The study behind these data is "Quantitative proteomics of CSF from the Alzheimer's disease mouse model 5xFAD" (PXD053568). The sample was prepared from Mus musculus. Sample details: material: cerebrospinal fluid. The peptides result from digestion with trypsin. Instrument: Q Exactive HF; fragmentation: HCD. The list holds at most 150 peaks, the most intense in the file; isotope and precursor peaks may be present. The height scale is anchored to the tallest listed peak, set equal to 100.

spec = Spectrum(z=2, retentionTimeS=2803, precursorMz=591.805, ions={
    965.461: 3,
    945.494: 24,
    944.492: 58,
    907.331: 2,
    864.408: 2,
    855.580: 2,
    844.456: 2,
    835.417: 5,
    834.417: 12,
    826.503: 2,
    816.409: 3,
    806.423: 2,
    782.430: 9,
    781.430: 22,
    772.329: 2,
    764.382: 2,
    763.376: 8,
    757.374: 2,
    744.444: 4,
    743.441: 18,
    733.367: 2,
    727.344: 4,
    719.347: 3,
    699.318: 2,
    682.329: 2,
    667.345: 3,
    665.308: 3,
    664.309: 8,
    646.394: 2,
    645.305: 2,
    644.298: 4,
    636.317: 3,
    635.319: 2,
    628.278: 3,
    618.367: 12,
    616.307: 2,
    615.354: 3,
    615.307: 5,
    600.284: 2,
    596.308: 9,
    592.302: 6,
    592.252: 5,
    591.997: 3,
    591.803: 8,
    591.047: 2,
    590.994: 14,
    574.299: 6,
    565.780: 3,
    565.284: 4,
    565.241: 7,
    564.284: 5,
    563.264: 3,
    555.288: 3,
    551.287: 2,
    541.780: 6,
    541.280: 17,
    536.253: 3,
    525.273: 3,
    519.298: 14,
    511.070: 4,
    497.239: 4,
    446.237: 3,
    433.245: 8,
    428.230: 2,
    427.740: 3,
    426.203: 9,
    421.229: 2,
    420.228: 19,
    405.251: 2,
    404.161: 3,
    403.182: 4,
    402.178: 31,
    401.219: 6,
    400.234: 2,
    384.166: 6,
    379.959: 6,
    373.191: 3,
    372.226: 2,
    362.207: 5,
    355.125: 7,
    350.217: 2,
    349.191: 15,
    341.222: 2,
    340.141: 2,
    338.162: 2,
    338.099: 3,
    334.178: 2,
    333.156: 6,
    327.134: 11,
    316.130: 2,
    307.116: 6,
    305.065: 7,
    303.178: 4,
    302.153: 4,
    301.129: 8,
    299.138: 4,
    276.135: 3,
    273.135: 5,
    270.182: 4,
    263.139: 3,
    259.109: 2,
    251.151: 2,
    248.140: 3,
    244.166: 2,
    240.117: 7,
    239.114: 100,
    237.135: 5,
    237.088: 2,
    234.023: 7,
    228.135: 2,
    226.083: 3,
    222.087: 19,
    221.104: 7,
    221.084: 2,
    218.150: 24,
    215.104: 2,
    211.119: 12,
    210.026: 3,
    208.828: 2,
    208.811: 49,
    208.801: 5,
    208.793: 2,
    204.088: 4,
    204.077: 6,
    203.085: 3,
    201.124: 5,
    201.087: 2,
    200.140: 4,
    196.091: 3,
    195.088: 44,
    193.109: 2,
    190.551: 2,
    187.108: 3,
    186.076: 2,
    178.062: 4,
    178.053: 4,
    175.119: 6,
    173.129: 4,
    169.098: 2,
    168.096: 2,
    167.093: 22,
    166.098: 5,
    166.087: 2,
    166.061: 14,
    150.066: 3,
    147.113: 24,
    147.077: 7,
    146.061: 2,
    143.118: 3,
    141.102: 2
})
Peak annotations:
m/z 147.113: y1
m/z 218.150: y2
m/z 349.191: y3
m/z 420.228: y4
m/z 519.298: y5
m/z 618.367: y6
m/z 781.430: y7
m/z 944.492: y8
m/z 541.280: y9++
m/z 239.114: b2
m/z 402.178: b3
m/z 565.241: b4
m/z 664.309: b5
m/z 763.376: b6
m/z 834.417: b7
m/z 965.461: b8
m/z 200.140: y2-H2O
m/z 201.124: y2-NH3
m/z 221.104: b2-H2O
m/z 384.166: b3-H2O
m/z 373.191: b6-H2O++
m/z 816.409: b7-H2O
m/z 211.119: a2
m/z 636.317: a5
m/z 806.423: a7
m/z 591.803: precursor++
m/z 203.085: internal AM
m/z 263.139: internal YV
m/z 270.182: internal VVA
m/z 273.135: internal HY-CO
m/z 299.138: internal YY-CO
m/z 301.129: internal HY
m/z 302.153: internal VAM
m/z 327.134: internal YY
m/z 362.207: internal YVV
m/z 426.203: internal YYV
m/z 433.245: internal YVVA
m/z 525.273: internal YYVV
m/z 563.264: internal HYYV
m/z 240.117: b2 isotope
m/z 403.182: b3 isotope
m/z 421.229: y4 isotope
m/z 541.780: y9++ isotope
m/z 592.302: precursor++ isotope
m/z 665.308: b5 isotope
m/z 764.382: b6 isotope
m/z 782.430: y7 isotope
m/z 835.417: b7 isotope
m/z 945.494: y8 isotope
Best candidate: THYYVVAMAK
Confidence in the match: 0.99
Modifications: none; Monoisotopic mass: 1181.5903 Da; Explained intensity: 54%; Backbone bonds with an ion: 9 of 9; From protein: Inhibitor of carbonic anhydrase (Inhca, Q9DBD0); Location: 112-121; Precursor neutral mass: 1181.595 Da; Order not fixed by the main ion series: none